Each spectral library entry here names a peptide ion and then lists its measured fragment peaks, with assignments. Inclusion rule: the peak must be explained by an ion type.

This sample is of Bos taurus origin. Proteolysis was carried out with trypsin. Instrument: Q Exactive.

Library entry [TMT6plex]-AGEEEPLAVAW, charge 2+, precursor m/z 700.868
102.055(11) Imm-E
159.091(23) Imm-W
205.097(46) y1
230.170(43) cleaved tag
276.134(25) y2
282.181(11) int. PLA
487.265(11) b3
616.313(18) b4
717.360(14) a5
745.355(100) b5
842.404(7) b6
955.492(20) b7
1026.527(32) b8
Estimated confidence: firm, 99%

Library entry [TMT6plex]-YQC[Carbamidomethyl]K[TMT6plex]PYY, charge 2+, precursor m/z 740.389
136.076(7) Imm-Y
230.170(100) cleaved tag
365.239(9) a1
393.233(15) b1
519.795(21) b4^2
521.293(10) b2
649.852(9) b6^2
653.324(4) a3
681.325(7) b3
799.456(6) y4
959.489(4) y5
1087.540(7) y6
Estimated confidence: good, 95%